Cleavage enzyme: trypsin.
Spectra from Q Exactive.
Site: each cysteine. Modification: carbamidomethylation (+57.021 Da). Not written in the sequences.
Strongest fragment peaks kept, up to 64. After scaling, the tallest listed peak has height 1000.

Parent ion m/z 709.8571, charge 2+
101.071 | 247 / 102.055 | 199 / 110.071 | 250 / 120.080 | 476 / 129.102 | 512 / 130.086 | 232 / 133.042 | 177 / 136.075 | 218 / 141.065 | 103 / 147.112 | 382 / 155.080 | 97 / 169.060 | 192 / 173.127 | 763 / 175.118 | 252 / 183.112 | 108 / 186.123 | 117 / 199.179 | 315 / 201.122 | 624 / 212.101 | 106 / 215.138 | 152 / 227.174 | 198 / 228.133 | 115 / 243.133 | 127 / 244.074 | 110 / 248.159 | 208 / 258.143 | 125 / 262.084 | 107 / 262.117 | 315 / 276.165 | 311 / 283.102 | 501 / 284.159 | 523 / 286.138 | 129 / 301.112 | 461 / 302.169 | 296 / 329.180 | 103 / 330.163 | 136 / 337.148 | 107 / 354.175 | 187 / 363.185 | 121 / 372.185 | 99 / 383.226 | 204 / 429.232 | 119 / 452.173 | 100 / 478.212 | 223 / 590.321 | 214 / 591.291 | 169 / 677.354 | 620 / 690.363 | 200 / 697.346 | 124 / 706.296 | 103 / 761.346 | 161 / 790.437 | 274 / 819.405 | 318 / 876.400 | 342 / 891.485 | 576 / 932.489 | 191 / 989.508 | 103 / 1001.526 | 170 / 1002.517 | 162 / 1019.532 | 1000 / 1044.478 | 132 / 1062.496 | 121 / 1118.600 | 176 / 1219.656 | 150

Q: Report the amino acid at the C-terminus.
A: Lysine (K).

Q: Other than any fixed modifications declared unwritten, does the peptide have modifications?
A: No modifications to list.

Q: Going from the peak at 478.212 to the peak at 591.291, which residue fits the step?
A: The gap comes to 113.079. The residue that fits is leucine or isoleucine (L/I), residue mass 113.084.

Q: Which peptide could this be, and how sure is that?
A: EGNVSIEVIDDTK 99%

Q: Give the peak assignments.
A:
- a1, 102.055
- y1-H2O, 129.102
- y1-NH3, 130.086
- y1, 147.112
- b2-H2O, 169.060
- y2, 248.159
- b3-H2O, 283.102
- b3, 301.112
- int SIE, 330.163
- y3, 363.185
- int VSIE, 429.232
- y4, 478.212
- y5, 591.291
- y6, 690.363
- y7, 819.405
- y8, 932.489
Likely also present: SITVQTISGTGSLR/2 at m/z 710.39, with y1 175.118, b2 201.122, b3 302.169, y6 590.321, y7 677.354, y8 790.437, y9 891.485, y12 1219.656